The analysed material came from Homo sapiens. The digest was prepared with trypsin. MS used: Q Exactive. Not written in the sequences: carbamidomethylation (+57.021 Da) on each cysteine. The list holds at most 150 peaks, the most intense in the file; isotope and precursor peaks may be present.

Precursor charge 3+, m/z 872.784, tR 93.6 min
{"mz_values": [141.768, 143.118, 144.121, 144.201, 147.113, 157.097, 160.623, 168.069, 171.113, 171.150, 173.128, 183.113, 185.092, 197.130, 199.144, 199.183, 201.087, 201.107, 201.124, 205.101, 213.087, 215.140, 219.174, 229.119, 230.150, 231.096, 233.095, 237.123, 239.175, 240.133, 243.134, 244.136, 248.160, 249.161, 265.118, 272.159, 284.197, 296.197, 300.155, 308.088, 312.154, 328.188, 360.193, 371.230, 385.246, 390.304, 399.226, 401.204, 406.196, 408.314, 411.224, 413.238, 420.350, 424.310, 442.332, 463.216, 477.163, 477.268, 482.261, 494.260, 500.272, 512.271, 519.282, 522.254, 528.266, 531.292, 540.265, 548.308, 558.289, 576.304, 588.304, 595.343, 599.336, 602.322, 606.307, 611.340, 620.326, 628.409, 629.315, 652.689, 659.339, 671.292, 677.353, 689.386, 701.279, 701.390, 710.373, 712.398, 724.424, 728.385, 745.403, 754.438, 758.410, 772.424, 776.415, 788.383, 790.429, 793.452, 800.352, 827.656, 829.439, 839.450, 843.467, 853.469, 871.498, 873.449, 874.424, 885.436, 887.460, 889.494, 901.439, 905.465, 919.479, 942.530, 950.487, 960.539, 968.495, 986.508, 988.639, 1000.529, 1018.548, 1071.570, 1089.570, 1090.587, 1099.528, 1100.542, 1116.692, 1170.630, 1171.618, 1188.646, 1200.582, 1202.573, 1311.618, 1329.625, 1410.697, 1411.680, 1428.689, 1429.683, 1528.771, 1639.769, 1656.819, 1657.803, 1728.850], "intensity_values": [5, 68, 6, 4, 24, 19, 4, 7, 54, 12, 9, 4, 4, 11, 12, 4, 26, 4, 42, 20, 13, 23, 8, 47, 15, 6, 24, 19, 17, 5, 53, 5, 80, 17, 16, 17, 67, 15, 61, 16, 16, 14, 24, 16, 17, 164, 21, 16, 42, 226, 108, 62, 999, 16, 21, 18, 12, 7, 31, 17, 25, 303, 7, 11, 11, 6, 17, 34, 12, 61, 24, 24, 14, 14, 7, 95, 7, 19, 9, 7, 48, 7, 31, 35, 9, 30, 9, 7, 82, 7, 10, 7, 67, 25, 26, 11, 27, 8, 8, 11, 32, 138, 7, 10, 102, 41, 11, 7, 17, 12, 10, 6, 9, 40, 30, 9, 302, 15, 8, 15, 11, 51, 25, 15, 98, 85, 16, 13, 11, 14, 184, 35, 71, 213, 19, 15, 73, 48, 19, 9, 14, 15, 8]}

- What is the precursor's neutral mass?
  First m/z − 1.00728, then × 3: 2615.330 Da.

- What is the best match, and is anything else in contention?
  GILEYLTVAEVVETMEDLVTYTK
Probability: 0.99

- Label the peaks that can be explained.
  147.113 -> y1; 248.160 -> y2; 411.224 -> y3; 512.271 -> y4; 611.340 -> y5; 724.424 -> y6; 839.450 -> y7; 968.495 -> y8; 1099.528 -> y9; 1200.582 -> y10; 1329.625 -> y11; 1428.689 -> y12; 1656.819 -> y14; 171.113 -> b2; 284.197 -> b3; 413.238 -> b4; 576.304 -> b5; 689.386 -> b6; 790.429 -> b7; 889.494 -> b8; 960.539 -> b9; 1089.570 -> b10; 1188.646 -> b11; 230.150 -> y2-H2O; 494.260 -> y4-H2O; 950.487 -> y8-H2O; 1311.618 -> y11-H2O; 1410.697 -> y12-H2O; 1411.680 -> y12-NH3; 1639.769 -> y14-NH3; 558.289 -> b5-H2O; 772.424 -> b7-H2O; 942.530 -> b9-H2O; 1071.570 -> b10-H2O; 1170.630 -> b11-H2O; 143.118 -> a2; 385.246 -> a4; 548.308 -> a5; 171.150 -> internal-VV-CO; 173.128 -> internal-TV-CO; 183.113 -> internal-TV-H2O; 197.130 -> internal-LT-H2O; 199.144 -> internal-VV; 201.087 -> internal-AE; 201.124 -> internal-TV; 205.101 -> internal-TM-CO; 213.087 -> internal-ET-H2O; 215.140 -> internal-LT; 229.119 -> internal-EV; 231.096 -> internal-ET; 233.095 -> internal-TM; 237.123 -> internal-TY-CO; 243.134 -> internal-LE; 265.118 -> internal-TY; 272.159 -> internal-TVA; 300.155 -> internal-VAE; 328.188 -> internal-EVV; 399.226 -> internal-VAEV; 401.204 -> internal-TVAE; 406.196 -> internal-LEY; 477.163 -> internal-TMED; 477.268 -> internal-YLTV; 519.282 -> internal-ILEY; 144.121 -> a2 isotope; 244.136 -> internal-LE isotope; 249.161 -> y2 isotope; 1429.683 -> y12 isotope

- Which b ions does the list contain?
  b2, b3, b4, b5, b6, b7, b8, b9, b10 and b11.